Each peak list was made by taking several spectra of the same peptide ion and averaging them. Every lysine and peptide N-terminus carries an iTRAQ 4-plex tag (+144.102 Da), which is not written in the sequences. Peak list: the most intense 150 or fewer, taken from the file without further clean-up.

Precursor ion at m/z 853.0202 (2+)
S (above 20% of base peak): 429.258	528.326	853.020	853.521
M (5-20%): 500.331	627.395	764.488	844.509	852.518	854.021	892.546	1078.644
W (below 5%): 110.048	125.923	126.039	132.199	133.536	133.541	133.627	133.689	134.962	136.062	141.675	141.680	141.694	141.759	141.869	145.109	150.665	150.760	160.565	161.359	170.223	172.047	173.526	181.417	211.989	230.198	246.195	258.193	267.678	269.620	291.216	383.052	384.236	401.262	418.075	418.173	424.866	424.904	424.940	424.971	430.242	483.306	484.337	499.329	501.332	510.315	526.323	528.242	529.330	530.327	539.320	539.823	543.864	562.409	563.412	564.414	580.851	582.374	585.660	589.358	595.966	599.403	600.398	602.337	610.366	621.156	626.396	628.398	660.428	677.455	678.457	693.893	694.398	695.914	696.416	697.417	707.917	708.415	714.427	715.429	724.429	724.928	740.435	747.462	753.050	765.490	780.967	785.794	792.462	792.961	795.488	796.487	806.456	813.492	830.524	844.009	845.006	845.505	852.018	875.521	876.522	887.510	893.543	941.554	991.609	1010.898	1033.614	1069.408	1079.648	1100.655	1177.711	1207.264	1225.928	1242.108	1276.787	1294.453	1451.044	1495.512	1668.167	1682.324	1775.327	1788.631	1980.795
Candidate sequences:
  IGNVVSVQSNKK - 0.99
PTMs: only the fixed ones
Formula: C66[13C]9H133N20[15N]3O21
Theoretical neutral mass: 1704.0259 Da
Explained intensity: 86%
Bond coverage: 11 of 11
Ion assignments: 291.216 y(1); 563.412 y(2); 677.455 y(3); 764.488 y(4); 892.546 y(5); 991.609 y(6); 1078.644 y(7); 1177.711 y(8); 589.358 y(8)^2; 1276.787 y(9); 695.914 y(10)^2; 724.429 y(11)^2; 258.193 b(1); 429.258 b(3); 528.326 b(4); 627.395 b(5); 714.427 b(6); 813.492 b(7); 941.554 b(8); 707.917 b(11)^2; 660.428 y(3)-NH3; 747.462 y(4)-NH3; 875.521 y(5)-NH3; 580.851 y(8)-NH3^2; 510.315 b(4)-H2O; 610.366 b(5)-NH3; 696.416 b(6)-H2O; 795.488 b(7)-H2O; 230.198 a(1); 401.262 a(3); 500.331 a(4); 599.403 a(5); 844.009 parent-H2O^2; 844.509 parent-NH3^2; 853.020 parent^2; 602.337 internal-QSNK; 145.109 intact tag; 501.332 a(4) M+1; 529.330 b(4) M+1; 530.327 b(4) M+2; 564.414 y(2) M+1; 600.398 a(5) M+1; 628.398 b(5) M+1; 678.457 y(3) M+1; 697.417 b(6)-H2O M+1; 708.415 b(11)^2 M+1; 715.429 b(6) M+1; 724.928 y(11)^2 M+1; 765.490 y(4) M+1; 796.487 b(7)-H2O M+1; 845.006 parent-NH3^2 M+1; 845.505 parent-NH3^2 M+2; 853.521 parent^2 M+1; 854.021 parent^2 M+2; 876.522 y(5)-NH3 M+1; 893.543 y(5) M+1; 1079.648 y(7) M+1

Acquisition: The sample originates from Plasmodium falciparum. The data were collected using HCD fragmentation.